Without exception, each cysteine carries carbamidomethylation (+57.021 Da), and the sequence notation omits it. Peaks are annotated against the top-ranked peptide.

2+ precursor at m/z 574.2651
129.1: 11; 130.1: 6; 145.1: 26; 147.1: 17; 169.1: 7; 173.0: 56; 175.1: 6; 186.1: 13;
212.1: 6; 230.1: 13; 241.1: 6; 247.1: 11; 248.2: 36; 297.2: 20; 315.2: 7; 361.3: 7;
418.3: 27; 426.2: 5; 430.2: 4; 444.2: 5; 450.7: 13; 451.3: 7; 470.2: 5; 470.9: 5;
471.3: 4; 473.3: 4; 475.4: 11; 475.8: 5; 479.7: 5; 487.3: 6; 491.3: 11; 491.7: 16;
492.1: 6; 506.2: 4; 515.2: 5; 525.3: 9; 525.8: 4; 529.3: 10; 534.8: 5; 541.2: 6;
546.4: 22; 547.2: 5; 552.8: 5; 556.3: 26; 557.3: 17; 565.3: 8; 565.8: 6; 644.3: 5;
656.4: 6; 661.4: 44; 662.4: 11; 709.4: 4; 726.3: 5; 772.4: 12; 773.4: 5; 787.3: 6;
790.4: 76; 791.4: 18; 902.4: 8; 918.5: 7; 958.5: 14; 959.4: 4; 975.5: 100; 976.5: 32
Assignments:
975.5 y9
790.4 y7
173.0 b1
661.4 y6
248.2 y2
976.5 y9 13C
418.3 y4
145.1 a1
546.4 y5
791.4 y7 13C
147.1 y1
958.5 y9-NH3
230.1 b2
772.4 y7-H2O
662.4 y6 13C
129.1 y1-H2O
529.3 y5-NH3
565.3 p-H2O^2+
918.5 y8
361.3 y3
212.1 b2-H2O
787.3 b7
487.3 b4
547.2 y5 13C
470.2 b4-NH3
644.3 y6-NH3
959.4 y9-NH3 13C
Suggested sequence: (+43.01)-EGQEDQGLTK (90%)
Modifications: carbamylation on the N-terminus
Elemental formula: C45H74N14O21
Intensity explained: 67%
Observed mass: 1146.516 Da

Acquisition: This one is from Homo sapiens. Proteins were subjected to digestion with trypsin. MS/MS on Orbitrap Fusion Lumos, fragmentation by HCD. Expect fragment mass errors of up to 0.5 m/z.